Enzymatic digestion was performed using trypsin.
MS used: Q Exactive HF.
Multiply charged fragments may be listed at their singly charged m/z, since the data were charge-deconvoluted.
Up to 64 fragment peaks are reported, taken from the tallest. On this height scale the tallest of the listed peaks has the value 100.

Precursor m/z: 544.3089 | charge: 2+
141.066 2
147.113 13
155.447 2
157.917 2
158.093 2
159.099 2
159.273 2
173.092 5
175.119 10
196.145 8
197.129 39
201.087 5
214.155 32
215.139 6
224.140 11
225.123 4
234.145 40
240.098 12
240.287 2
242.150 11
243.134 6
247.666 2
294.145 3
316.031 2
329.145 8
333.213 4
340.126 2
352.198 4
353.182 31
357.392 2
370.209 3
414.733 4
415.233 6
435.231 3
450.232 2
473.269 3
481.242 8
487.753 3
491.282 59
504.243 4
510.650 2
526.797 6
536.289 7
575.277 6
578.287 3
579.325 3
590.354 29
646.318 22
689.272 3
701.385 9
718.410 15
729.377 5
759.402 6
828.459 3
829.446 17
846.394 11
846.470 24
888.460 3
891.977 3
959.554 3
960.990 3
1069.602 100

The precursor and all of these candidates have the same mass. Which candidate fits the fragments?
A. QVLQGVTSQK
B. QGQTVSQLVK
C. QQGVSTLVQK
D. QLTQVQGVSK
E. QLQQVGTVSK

Best fit: E

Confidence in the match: confident, 99%
Identified fragments: 147.113 y1, 234.145 y2, 333.213 y3, 491.282 y5, 590.354 y6, 718.410 y7, 846.470 y8, 959.554 y9, 242.150 b2, 370.209 b3, 473.269 y5-18, 701.385 y7-17, 828.459 y8-18, 829.446 y8-17, 414.733 y8-18^2+, 224.140 b2-18, 225.123 b2-17, 352.198 b3-18, 353.182 b3-17, 481.242 b4-17, 579.325 b5-18, 214.155 a2